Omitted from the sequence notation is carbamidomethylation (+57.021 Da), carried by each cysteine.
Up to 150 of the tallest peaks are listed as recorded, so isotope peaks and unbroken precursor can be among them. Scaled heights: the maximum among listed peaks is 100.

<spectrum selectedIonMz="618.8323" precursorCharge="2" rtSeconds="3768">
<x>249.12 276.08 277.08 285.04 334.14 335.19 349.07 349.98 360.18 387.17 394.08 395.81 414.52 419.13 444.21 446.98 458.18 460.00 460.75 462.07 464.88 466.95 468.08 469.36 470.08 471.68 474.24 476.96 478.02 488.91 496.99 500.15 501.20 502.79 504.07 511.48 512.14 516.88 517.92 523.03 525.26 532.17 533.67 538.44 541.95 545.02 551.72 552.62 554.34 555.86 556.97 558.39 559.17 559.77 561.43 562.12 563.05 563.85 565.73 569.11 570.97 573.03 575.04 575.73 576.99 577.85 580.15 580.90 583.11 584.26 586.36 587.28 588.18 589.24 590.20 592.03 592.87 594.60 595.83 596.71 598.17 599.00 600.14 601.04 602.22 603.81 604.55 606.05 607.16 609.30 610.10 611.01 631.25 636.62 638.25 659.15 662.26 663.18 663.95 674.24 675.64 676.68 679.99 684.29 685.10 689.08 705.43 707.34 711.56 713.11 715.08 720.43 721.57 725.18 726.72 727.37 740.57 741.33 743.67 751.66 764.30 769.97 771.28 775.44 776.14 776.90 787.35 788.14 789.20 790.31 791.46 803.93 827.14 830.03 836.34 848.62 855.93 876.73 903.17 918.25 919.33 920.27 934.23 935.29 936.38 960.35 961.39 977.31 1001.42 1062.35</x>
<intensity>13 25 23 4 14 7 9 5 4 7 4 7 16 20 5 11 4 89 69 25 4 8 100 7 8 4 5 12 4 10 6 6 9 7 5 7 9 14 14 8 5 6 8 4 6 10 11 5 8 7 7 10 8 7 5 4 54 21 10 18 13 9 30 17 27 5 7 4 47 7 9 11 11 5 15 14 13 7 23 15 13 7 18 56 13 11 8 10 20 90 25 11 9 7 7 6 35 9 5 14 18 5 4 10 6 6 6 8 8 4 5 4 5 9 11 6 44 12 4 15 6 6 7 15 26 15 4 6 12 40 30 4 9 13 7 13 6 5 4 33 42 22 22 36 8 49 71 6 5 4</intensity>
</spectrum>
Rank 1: LYGLQVTADTR (confidence 0.99)
Molecular formula: C54H89N15O18; Precursor error: -0.8 ppm; Explained intensity: 18%; Cleavages seen: 8 of 10; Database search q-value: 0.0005; Residues the ladder does not order: L1-Y2, A8-D9
Peak labels: 276.08: y2, 462.07: y4, 563.05: y5, 662.26: y6, 790.31: y7, 960.35: y9, 277.08: b2, 334.14: b3, 674.24: b6, 961.39: b9, 1062.35: b10, 249.12: a2, 419.13: a4, 663.18: y6 isotope

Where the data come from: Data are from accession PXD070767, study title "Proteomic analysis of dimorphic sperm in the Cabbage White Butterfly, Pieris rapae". The sample analysed here came from Pieris rapae rapae. Recorded for this sample: health: wild-caught adult male. For digestion, trypsin was used. The peptide ions were fragmented by CID; the mass spectrometer was Orbitrap Fusion Lumos. MS2 resolution: low (0.5 m/z tolerance).